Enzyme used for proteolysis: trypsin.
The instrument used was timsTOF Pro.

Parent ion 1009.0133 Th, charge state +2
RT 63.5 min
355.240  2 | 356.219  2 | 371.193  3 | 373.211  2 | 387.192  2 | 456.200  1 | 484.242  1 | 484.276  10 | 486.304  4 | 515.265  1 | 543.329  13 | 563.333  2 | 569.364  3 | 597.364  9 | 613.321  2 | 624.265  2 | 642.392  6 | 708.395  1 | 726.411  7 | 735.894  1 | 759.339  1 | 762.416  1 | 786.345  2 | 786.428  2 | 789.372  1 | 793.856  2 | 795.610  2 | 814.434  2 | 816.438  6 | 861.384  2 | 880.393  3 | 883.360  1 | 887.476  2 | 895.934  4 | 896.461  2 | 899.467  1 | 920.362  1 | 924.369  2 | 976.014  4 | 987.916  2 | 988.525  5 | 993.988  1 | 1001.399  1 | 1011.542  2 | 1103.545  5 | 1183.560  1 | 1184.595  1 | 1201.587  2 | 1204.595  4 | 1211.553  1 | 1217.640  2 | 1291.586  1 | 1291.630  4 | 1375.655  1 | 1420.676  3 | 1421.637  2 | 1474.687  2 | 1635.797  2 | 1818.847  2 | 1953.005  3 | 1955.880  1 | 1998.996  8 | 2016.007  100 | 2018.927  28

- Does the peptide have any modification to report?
  Yes, modified as follows: propionamide on C12.

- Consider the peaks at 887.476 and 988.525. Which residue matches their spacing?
  The two peaks differ by 101.049; this matches threonine (T), residue mass 101.048.

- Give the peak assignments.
  355.24 is b3, 371.19 is int LQE, 484.28 is b4, 486.30 is y4, 543.33 is y5, 569.36 is a5, 597.36 is b5, 642.39 is y6, 708.40 is b6-18, 726.41 is b6, 816.44 is y7, 887.48 is y8, 895.93 is y16(2+), 896.46 is b8-18, 988.53 is y9, 1103.55 is y10, 1201.59 is b11, 1204.60 is y11, 1291.63 is y12, 1375.66 is b12, 1420.68 is y13, 1474.69 is b13

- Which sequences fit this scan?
  ILQEIESTDTAC[Propionamide]VGPTLR, very high

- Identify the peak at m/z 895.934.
  The peak at m/z 895.934 comes from y16(2+), that is, the last 16 residues (QEIESTDTACVGPTLR), charge 2+.